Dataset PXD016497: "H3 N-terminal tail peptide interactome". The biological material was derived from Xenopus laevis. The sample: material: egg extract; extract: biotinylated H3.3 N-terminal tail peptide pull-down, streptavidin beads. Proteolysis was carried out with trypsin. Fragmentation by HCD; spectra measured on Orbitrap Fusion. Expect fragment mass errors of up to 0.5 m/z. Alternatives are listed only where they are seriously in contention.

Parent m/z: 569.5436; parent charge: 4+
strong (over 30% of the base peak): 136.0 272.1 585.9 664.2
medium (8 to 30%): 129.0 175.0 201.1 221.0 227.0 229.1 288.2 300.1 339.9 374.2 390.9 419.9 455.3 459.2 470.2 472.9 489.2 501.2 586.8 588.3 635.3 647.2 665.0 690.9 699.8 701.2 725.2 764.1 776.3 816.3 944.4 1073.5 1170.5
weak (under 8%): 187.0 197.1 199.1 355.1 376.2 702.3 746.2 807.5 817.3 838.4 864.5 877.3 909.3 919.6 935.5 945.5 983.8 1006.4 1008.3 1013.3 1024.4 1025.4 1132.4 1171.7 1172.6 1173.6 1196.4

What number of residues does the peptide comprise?
Its length is 20 residues.

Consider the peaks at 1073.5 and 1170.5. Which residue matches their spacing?
Measured gap 97.0 versus residue mass 97.1: a match to proline (P).

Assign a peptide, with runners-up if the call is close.
YGAQQDTIEVPEKDLVDKAR
Confidence in the match: confident, 99%

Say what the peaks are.
136.0: Imm-Y, 175.0: y1, 221.0: b2, 229.1: y2-NH3, 374.2: y3, 390.9: y10^3, 472.9: y8^2, 489.2: y4, 585.9: y10^2, 588.3: y5, 635.3: y11^2, 690.9: y12-H2O^2, 699.8: y12^2, 701.2: y6, 702.3: y6 13C, 746.2: b7-H2O, 764.1: b7, 816.3: y7, 817.3: y7 13C, 864.5: y15^2, 877.3: b8, 919.6: y16-H2O^2, 944.4: y8, 945.5: y8 13C, 1073.5: y9, 1170.5: y10, 1171.7: y10 13C